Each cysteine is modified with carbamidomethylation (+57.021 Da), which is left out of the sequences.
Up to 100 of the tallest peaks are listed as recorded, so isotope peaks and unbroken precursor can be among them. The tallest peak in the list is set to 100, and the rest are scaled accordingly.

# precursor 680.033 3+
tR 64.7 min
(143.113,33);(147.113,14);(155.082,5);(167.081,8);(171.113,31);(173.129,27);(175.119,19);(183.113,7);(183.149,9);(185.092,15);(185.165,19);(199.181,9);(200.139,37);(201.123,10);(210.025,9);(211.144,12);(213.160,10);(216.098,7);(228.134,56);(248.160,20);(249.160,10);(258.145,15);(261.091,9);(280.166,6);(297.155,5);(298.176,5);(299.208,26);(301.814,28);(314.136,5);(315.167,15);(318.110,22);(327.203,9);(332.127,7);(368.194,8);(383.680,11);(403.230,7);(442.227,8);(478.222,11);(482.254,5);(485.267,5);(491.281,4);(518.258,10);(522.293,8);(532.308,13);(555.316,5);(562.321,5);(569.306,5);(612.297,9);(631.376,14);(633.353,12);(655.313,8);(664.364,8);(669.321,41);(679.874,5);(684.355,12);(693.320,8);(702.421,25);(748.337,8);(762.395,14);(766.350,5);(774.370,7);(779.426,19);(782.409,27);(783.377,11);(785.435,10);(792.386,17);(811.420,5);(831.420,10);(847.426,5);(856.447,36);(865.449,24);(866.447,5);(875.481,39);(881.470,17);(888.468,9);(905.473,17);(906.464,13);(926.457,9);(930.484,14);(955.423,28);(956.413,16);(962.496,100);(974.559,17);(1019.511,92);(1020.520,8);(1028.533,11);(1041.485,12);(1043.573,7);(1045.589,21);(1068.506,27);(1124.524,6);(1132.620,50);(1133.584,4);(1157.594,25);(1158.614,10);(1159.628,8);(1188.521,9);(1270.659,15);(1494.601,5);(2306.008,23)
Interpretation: AVGVPTDKLEFVLGSSYQK
Conf.: 99%
Intensity explained: 26%
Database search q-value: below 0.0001
Protein's organism: Sordaria macrospora
Neutral mass: 2037.077 Da
Peak annotations: 147.113 = y1 | 171.113 = b2 | 200.139 = a3 | 228.134 = b3 | 258.145 = y2-NH3 | 280.166 = int(VPT-H2O) | 298.176 = int(VPT) | 299.208 = a4 | 314.136 = int(PTD) | 327.203 = b4 | 442.227 = int(PTDK) | 555.316 = int(PTDKL) | 612.297 = y5 | 669.321 = y6 | 684.355 = int(PTDKLE) | 782.409 = y7 | 856.447 = y15++ | 881.470 = y8 | 1028.533 = y9 | 1157.594 = y10 | 1270.659 = y11
Another precursor seems to contribute: TVNFILDEPAIK, charge 2, m/z 680.38; its peaks: 201.123 = b2 | 315.167 = b3 | 785.435 = y7 | 1045.589 = y9 | 1159.628 = y10

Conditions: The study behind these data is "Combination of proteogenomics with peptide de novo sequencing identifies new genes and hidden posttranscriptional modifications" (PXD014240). This one is from Sordaria macrospora. Conditions of this sample: strain: R19027 (wild type); genotype: wild type; genome: PRJNA391581; material: mycelium; time: 7 days; medium: BMM liquid medium; method: trypsin digestion, pH 8. Digestion: trypsin.